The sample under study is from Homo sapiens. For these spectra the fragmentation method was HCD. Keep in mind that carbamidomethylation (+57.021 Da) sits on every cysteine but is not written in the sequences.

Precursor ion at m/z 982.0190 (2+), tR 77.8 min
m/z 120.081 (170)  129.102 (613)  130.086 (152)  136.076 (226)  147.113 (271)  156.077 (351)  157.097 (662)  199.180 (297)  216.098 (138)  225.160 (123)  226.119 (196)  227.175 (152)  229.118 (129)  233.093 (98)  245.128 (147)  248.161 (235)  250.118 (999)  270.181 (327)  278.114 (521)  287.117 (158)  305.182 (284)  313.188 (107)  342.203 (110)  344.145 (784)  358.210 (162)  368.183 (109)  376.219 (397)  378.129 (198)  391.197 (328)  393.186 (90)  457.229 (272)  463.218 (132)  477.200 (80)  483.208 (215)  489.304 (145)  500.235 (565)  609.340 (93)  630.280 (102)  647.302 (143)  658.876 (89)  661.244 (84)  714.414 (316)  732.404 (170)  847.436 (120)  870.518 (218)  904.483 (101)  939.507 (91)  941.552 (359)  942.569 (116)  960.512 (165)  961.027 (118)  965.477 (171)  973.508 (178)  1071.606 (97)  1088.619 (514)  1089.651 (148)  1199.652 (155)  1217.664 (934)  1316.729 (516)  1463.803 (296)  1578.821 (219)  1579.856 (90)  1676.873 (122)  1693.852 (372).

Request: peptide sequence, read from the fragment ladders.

The neutral mass of the precursor (m/z 982.0190, 2+) is 1962.023 Da.

y ions, from the C-terminus, starting at water plus a proton (19.018):
y1 147.113: +128.095 = K
y2 248.161: +101.048 = T
y3 305.182: +57.021 = G
y4 376.219: +71.037 = A
y5 489.304: +113.085 = L/I
y7 714.414: +225.110 = possibly P + Q
y8 870.518: +156.104 = R
y9 941.552: +71.034 = A
y10 1088.619: +147.067 = F
y11 1217.664: +129.045 = E
y12 1316.729: +99.065 = V
y13 1463.803: +147.074 = F
y14 1578.821: +115.018 = D
y15 1693.852: +115.031 = D
Beyond the last y ion, up to the whole peptide (MH+): 269.18 = possibly L/I + R

b ladder as read from the N-terminus, with a proton (1.007) as the base:
b? 157.097: +156.090 = possibly R, or G + V
b? 270.181: +113.084 = L/I
b? 500.235: +230.054 = a mass that would fit D + D
b? 647.302: +147.067 = F

Reading, N- to C-terminus: [156.090]LDDFVEFAR[225.110]LAGTK (unresolved stretches are given as masses). Read L as L or I.

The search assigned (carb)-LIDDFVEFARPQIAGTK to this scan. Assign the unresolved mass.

156.090: (carb)-L, 156.090 by calculation
225.110: PQ, 225.111 by calculation
Total: 1962.021 Da calculated, 1962.023 Da from the precursor.

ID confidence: almost certain
Marked peaks:
120.081,imm. F
129.102,a1
130.086,y1-17
147.113,y1
157.097,b1
226.119,int. PQ
229.118,int. ID
248.161,y2
270.181,b2
305.182,y3
313.188,int. QIA
344.145,int. IDD
358.210,y4-18
376.219,y4
378.129,int. DDF
477.200,int. DDFV
489.304,y5
500.235,b4
609.340,y11^2
647.302,b5
658.876,y12^2
714.414,y7
732.404,y13^2
847.436,y15^2
870.518,y8
941.552,y9
973.508,parent-17^2
1088.619,y10
1199.652,y11-18
1217.664,y11
1316.729,y12
1463.803,y13
1578.821,y14
1693.852,y15